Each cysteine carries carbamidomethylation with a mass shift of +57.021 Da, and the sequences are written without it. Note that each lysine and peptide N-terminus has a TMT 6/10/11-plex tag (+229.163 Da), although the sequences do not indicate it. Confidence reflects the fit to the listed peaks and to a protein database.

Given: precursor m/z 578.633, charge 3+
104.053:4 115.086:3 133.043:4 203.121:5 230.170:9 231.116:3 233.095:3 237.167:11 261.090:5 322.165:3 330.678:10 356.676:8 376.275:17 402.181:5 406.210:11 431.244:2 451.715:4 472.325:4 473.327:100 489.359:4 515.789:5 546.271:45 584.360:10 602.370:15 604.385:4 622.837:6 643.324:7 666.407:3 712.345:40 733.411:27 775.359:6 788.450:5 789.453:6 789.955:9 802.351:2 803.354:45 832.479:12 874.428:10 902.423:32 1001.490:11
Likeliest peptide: SNDPCVVMEPK
Certainty: very high
Formula: C68[13C]8H126N16[15N]2O23S2
Calculated mass: 1732.8894 Da
Bonds covered: 9 of 10
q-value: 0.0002
Organism: Chaetomium thermophilum
Order not fixed by the main ion series: S1-N2
Peak identities:
104.053 imm(M)
133.043 imm(C(cam))
203.121 VM-CO internal
230.170 intact tag
231.116 VM internal
233.095 ME-CO internal
237.167 y2(2+)
261.090 ME internal
376.275 y1
431.244 b2
473.327 y2
546.271 b3
584.360 y3-H2O
602.370 y3
643.324 b4
733.411 y4
775.359 a5
803.354 b5
832.479 y5
874.428 a6
902.423 b6
1001.490 b7

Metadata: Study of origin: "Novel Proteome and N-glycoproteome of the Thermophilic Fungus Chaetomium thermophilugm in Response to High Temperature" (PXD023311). The analysed material came from Thermochaetoides thermophila. Recorded for this sample: strain: CGMCC 3.17990; material: mycelium; medium: CCM medium; time: 3 days growth; temperature: 30, 50 and 55 °C mixed in one TMT set; fraction: 10. Digestion was done with trypsin. Acquisition: HCD on Q Exactive Plus.